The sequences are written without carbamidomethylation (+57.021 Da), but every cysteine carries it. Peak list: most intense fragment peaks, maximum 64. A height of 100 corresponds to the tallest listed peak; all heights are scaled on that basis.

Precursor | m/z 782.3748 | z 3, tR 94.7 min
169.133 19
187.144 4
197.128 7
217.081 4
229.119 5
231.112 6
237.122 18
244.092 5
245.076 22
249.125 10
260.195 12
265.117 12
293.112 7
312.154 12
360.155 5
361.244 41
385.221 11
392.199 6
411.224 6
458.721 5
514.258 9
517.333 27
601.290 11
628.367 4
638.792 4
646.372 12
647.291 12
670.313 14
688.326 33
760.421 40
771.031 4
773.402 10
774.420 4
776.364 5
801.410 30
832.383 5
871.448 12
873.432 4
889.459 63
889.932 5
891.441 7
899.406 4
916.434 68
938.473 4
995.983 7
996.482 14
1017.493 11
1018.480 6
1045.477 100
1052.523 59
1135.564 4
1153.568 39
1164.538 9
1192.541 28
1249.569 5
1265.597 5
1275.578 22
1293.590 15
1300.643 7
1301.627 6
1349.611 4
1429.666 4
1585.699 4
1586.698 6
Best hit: RIDESSIDEFTYENEGVTLK
Estimated probability: 0.99
Modified residues: none | Calculated mass: 2344.1071 Da | Matched intensity: 83% | Backbone bonds with an ion: 15 of 19 | Source protein: Biotin carboxyl carrier protein of acetyl-CoA carboxylase (BATR1942_10490, A0ABM5LYV8) | Location: 13-32 | Organism: Bacillus atrophaeus | Measured neutral mass: 2344.103 Da | Residues the ladder does not order: R1-D3, G16-V17, L19-K20
Peaks accounted for: 217.081 [ES internal], 229.119 [ID internal], 237.122 [TY-CO internal], 244.092 [EN internal], 245.076 [DE internal], 249.125 [b4-NH3++], 260.195 [y2], 265.117 [TY internal], 293.112 [YE internal], 361.244 [y3], 385.221 [b3], 392.199 [b7-H2O++], 458.721 [b8++], 514.258 [b4], 517.333 [y5], 601.290 [b5], 628.367 [y6-H2O], 638.792 [b11-NH3++], 646.372 [y6], 647.291 [b11++], 670.313 [b6-H2O], 688.326 [b6], 760.421 [y7], 776.364 [precursor-H2O+++], 801.410 [b7], 871.448 [y8-H2O], 889.459 [y8], 899.406 [b8-NH3], 916.434 [b8], 1045.477 [b9], 1052.523 [y9], 1135.564 [y10-H2O], 1153.568 [y10], 1192.541 [b10], 1265.597 [a11], 1275.578 [b11-H2O], 1293.590 [b11], 1300.643 [y11], 1429.666 [y12], 1585.699 [b13], 1586.698 [b13 M+1]

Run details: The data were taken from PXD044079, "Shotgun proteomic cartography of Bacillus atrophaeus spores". Derived from Bacillus atrophaeus ATCC 9372. Conditions of this sample: strain: ATCC 9372; material: spores; extract: SDS-PAGE single band, trypsin digest. Enzymatic digestion was performed using trypsin. What were the spectra measured on? Q Exactive HF.